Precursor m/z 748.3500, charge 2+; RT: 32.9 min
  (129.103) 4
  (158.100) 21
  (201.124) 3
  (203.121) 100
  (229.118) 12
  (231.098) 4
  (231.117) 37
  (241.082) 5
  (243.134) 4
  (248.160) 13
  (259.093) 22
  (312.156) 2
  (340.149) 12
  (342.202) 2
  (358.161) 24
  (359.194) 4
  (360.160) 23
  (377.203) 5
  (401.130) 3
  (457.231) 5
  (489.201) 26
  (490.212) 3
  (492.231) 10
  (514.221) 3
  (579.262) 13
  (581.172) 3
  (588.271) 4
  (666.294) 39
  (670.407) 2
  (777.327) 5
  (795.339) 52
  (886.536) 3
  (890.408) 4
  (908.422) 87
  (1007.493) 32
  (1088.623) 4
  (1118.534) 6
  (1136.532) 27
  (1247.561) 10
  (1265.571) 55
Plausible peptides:
1. MVEEVLQ(+0.98)SSDETK (prob. 0.99)
Chemical formula: C61H102N14O27S | Theoretical neutral mass: 1494.6760 Da | Matched intensity: 93% | Cleavages seen: 10 of 12 | Protein match: Ethylmalonyl-CoA decarboxylase (ECHDC1, Q9NTX5) | Residues: 228-240 | Taxon: Homo sapiens | Measured neutral mass: 1494.685 Da
What each peak is: y1-H2O 129.10; int VE-CO 201.12; a2 203.12; int VE 229.12; int ET 231.10; b2 231.12; int EE-H2O 241.08; int LQ(+0.98) 243.13; y2 248.16; int EE 259.09; int VEE-H2O 340.15; int EVL 342.20; int VEE 358.16; y3-H2O 359.19; b3 360.16; y3 377.20; int VEEV 457.23; b4 489.20; y4 492.23; y5 579.26; b5 588.27; y6 666.29; y7-H2O 777.33; y7 795.34; y8-H2O 890.41; y8 908.42; y9 1007.49; y10 1136.53; y11-H2O 1247.56; y11 1265.57

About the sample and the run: Organism(s): Homo sapiens. These are HCD spectra.